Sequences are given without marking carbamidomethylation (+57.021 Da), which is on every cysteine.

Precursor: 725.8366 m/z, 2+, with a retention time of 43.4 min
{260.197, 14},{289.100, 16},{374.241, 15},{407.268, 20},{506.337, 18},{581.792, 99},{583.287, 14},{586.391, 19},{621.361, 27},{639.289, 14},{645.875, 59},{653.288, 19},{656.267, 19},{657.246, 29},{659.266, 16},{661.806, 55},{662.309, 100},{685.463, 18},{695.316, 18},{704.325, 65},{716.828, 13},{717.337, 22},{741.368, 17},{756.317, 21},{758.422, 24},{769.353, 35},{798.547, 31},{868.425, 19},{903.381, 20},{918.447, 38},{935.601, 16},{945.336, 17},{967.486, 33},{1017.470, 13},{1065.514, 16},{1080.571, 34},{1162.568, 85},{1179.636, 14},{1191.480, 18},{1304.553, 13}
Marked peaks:
m/z 260.197: y2
m/z 407.268: y3
m/z 506.337: y4
m/z 621.361: y5
m/z 758.422: y6
m/z 918.447: y7
m/z 1065.514: y8
m/z 1162.568: y9
m/z 581.792: y9++
m/z 661.806: y10++
m/z 289.100: b3
m/z 945.336: b8
m/z 1191.480: b10
m/z 1304.553: b11
m/z 653.288: y10-NH3++
m/z 716.828: prec-H2O++
m/z 657.246: internal-PFCHD
m/z 756.317: internal-PFCHDV
m/z 717.337: prec-H2O++ isotope
Likeliest peptide: GACPFCHDVFLK (confidence 0.99)
Mods: only the fixed ones | Chemical formula: C65H95N17O17S2 | Precursor mass error: +3.7 ppm | Bonds covered: 10 of 11 | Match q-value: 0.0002 | Order not shown by the fragments: G1-A2

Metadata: Source species: Adineta vaga. Conditions of this sample: material: whole animal soluble protein extract. The peptides come from proteins digested with trypsin. Which instrument? timsTOF Pro.